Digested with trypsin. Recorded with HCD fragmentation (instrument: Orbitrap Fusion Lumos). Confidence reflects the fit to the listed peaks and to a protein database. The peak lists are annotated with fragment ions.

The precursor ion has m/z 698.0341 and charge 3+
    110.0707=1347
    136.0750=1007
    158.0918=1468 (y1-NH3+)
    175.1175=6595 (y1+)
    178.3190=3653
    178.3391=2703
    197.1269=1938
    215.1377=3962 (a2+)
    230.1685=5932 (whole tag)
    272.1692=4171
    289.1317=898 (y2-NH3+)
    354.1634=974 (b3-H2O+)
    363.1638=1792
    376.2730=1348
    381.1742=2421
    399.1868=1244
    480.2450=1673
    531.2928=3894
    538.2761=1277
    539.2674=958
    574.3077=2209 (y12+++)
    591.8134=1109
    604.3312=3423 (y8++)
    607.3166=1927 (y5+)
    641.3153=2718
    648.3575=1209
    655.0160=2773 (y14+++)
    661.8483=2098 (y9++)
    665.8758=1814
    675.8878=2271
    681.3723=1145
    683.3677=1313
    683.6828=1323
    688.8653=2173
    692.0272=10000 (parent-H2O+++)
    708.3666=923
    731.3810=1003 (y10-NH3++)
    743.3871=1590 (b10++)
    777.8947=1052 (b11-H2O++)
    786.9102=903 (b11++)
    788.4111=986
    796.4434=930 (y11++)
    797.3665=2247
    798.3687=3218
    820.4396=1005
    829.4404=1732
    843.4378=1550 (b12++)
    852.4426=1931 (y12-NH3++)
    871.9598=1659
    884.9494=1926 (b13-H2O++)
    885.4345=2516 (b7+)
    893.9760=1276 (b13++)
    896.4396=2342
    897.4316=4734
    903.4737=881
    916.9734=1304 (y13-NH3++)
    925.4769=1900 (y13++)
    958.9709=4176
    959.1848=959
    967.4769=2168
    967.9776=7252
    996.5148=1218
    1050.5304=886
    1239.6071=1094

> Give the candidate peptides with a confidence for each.
ELEELRDK[TMT6plex]NESLTMR
Reliability: secure